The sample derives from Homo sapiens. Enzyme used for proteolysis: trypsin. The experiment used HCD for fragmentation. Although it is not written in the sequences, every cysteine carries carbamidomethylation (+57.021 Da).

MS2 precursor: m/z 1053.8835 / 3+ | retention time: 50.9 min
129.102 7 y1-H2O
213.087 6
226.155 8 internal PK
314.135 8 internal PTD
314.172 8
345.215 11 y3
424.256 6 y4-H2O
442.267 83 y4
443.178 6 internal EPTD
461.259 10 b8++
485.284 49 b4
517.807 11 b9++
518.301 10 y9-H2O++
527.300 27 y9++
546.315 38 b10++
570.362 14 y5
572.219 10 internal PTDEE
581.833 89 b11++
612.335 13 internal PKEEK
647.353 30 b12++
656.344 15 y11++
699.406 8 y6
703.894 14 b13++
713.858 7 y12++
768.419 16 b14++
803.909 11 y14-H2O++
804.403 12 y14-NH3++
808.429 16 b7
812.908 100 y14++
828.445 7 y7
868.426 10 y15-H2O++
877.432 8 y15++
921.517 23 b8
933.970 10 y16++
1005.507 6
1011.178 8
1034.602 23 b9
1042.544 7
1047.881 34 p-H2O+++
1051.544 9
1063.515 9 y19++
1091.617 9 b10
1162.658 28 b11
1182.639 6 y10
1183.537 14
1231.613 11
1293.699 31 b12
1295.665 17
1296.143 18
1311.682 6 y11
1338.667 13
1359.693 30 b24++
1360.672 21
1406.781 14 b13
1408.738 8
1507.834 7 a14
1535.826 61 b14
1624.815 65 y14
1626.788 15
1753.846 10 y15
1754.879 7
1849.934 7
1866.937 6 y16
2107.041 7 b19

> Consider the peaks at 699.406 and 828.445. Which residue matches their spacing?
Spacing 129.039 -> glutamate (E), residue mass 129.043.

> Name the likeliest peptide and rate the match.
RSLQPPELIGAMLEPTDEEPKEEKPPTK
Probability correct: 0.99

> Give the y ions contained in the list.
y3, y4, y5, y6, y7, y9, y10, y11, y12, y14, y15, y16 and y19.